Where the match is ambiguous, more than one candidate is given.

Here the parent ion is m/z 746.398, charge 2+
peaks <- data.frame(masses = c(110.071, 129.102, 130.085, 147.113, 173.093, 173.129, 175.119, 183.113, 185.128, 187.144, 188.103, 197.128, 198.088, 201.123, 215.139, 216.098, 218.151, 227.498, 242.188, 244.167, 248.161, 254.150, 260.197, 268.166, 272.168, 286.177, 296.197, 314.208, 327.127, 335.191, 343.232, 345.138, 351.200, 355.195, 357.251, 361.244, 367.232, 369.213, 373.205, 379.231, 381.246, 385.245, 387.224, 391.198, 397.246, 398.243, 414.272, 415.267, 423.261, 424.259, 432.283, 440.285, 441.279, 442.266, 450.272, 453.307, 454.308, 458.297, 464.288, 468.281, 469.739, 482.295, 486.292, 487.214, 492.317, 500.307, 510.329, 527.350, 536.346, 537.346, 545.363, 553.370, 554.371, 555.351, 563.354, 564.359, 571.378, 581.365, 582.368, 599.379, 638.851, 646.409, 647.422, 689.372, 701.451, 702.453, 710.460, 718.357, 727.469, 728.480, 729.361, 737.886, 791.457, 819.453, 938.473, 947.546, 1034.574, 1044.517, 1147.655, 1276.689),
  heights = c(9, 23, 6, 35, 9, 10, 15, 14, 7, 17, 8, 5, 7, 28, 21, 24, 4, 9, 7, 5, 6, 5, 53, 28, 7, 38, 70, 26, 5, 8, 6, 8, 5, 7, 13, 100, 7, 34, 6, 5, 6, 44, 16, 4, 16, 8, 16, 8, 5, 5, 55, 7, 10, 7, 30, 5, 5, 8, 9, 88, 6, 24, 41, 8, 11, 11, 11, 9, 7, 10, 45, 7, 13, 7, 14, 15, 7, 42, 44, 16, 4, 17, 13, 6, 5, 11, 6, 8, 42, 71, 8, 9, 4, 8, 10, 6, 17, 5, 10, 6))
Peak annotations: 147.113 y1+; 248.161 y2+; 335.191 y3+; 819.453 y7+; 947.546 y8+; 1034.574 y9+; 1147.655 y10+; 1276.689 y11+; 638.851 y11++; 689.372 y12++; 216.098 b2+; 345.138 b3+; 1044.517 b9+; 129.102 y1-H2O+; 130.085 y1-NH3+; 198.088 b2-H2O+; 327.127 b3-H2O+; 188.103 a2+; 737.886 precursor-NH3++
Shortlist: {"NTELSKEELLSTK": "90%"}
Mods: none; Observed mass: 1490.781 Da; Order not fixed by the main ion series: E7-L9

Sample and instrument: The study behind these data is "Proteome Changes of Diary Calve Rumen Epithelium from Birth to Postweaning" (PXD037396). Sampled organism(s): Bos taurus. Sample conditions: strain: Holstein; material: rumen epithelium. The peptides result from digestion with trypsin. The fragmentation method was HCD, and the measurements were made on Q Exactive HF.